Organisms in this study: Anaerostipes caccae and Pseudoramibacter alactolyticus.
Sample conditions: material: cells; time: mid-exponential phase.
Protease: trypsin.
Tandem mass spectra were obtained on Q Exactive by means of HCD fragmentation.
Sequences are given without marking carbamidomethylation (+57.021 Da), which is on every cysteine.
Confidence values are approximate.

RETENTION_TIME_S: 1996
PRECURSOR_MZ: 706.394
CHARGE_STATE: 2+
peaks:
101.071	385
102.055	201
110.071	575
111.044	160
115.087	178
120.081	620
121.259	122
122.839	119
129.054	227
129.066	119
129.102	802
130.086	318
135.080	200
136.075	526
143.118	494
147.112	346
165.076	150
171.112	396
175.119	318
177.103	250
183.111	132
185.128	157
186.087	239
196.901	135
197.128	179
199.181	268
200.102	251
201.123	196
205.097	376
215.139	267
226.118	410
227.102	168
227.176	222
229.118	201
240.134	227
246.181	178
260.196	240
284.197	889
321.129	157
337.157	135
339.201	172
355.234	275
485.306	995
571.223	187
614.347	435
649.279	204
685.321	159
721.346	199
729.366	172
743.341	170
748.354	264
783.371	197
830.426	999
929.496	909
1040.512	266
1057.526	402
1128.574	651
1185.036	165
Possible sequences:
  GLIAQVTDEPQIK: 99%
Modified residues: none | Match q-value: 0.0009 | Protein match: Tyrosine--tRNA ligase (tyrS, E6MEJ6) | Residues: 17-29 | Protein's organism: Pseudoramibacter alactolyticus | Observed mass: 1410.773 Da | Order taken from the database: G1-L2, P10-Q11
Fragment ions: immonium Q (101.071), immonium E (102.055), y1-H2O (129.102), y1-NH3 (130.086), a2 (143.118), y1 (147.112), b2 (171.112), internal VT-H2O (183.111), internal IA (185.128), internal LI-CO (199.181), internal AQ (200.102), internal VT (201.123), internal PQ (226.118), internal EP (227.102), internal LI (227.176), y2 (260.196), b3 (284.197), internal PQI (339.201), b4 (355.234), y4 (485.306), y5 (614.347), y6 (729.366), y7 (830.426), y8 (929.496), y9-NH3 (1040.512), y10 (1128.574)